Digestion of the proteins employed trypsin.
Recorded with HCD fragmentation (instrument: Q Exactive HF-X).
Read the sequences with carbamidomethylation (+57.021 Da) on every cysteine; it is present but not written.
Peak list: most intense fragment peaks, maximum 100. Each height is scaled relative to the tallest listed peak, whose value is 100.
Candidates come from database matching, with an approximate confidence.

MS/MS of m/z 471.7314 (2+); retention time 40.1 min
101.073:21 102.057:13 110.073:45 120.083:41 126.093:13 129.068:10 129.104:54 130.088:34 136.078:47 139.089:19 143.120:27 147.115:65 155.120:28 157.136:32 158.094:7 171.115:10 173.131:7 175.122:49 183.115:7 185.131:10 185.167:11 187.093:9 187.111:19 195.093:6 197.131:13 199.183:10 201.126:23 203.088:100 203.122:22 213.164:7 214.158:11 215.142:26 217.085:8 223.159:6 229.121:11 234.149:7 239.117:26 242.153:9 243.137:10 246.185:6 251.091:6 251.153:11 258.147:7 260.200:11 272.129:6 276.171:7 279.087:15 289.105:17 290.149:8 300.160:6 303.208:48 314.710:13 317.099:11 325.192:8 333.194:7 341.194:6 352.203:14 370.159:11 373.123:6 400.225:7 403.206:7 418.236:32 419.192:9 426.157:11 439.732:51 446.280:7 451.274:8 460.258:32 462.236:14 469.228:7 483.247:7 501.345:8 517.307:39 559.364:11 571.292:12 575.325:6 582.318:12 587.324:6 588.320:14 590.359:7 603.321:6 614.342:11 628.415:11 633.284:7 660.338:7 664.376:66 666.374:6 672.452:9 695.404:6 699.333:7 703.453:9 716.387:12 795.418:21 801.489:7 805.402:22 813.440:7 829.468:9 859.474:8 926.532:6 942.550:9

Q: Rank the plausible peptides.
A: M(ox)MFVDGVK, probability 0.98

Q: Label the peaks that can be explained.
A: imm(F) 120.083, y_1-H2O 129.104, y_1-NH3 130.088, y_1 147.115, y_2 246.185, a_2 251.091, internal VDG 272.129, b_2 279.087, y_3 303.208, y_4-H2O 400.225, y_4 418.236, b_3 426.157, precursor-CH4SO++ 439.732, y_5 517.307, b_6-CH4SO 633.284, y_6 664.376, y_7 795.418
Likely co-fragmented peptide: VMTHLIQQGLDR (3+, m/z 470.93): y_1 175.122, y_2 290.149, y_4 460.258, b_4 469.228, b_5 582.318, y_5 588.320, b_6 695.404, y_7 829.468, y_8 942.550